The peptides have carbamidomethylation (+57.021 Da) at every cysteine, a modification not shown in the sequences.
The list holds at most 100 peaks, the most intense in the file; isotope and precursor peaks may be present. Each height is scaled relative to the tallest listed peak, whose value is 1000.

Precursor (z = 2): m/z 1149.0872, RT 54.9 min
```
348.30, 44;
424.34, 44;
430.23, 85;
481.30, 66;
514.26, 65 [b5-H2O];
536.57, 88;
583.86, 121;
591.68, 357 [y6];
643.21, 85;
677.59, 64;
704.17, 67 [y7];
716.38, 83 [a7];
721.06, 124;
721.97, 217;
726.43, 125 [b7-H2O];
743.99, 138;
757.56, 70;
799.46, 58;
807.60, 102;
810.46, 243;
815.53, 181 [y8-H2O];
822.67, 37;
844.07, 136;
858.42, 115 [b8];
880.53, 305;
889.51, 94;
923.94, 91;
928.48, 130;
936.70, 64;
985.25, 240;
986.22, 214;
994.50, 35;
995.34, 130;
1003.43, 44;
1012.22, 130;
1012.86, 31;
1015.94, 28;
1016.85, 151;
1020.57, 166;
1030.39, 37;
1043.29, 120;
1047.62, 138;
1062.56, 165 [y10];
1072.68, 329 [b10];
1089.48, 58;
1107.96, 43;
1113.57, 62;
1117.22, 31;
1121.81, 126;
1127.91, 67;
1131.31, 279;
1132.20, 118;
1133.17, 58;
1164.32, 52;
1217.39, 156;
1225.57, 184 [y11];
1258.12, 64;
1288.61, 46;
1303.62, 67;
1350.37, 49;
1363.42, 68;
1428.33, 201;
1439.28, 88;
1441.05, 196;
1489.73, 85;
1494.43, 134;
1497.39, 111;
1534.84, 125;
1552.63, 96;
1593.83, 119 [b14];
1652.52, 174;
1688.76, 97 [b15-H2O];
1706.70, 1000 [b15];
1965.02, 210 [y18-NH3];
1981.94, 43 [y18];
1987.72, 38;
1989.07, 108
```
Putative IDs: {"LTTSEIVNTIYDNELPAIAGY": "99%"}
Modified residues: none
Formula: C103H161N23O36
Monoisotopic mass: 2296.1475 Da
Mass error: +5.4 ppm
Protein's organism: Anaerotignum neopropionicum

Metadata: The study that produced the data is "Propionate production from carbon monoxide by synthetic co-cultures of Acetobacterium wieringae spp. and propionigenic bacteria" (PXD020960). Species in the dataset: Acetobacterium wieringae and Anaerotignum neopropionicum DSM 3847. The study asks how a synthetic co-culture of the carboxydotrophic acetogen Acetobacterium wieringae strain JM and the propionigenic Anaerotignum neopropionicum converts carbon monoxide into propionate. Co-cultures grown on CO with acetate were sampled for proteomics at the acetogenic phase (day 4) and at later propionigenic phases (days 11 and 15); gel lanes were cut into slices and measured separately. Cell pellets lysed in SDS buffer with sonication; 60 µg protein run shortly on SDS-PAGE, lane cut into four slices, reduced, alkylated, in-gel trypsin digested, C18 cleanup; nanoLC C18 reversed phase, LTQ-Orbitrap XL positive mode, data-dependent CID MS/MS, label-free quantitation. Conditions of this sample: strain: Acetobacterium wieringae strain JM + Anaerotignum neopropionicum DSM 3847; material: cell pellet; treatment: carbon monoxide with 20 mM acetate; medium: basal medium with 1 mM formate, 0.1 g/L yeast extract, 20 mM acetate, CO/N2/CO2 (50:30:20) headspace; time: day 15; extract: SDS lysate, in-gel trypsin digest; fraction: gel slice 2. Proteolysis: trypsin. The fragments were produced by CID. Fragment masses are of low resolution, good to about 0.5 m/z.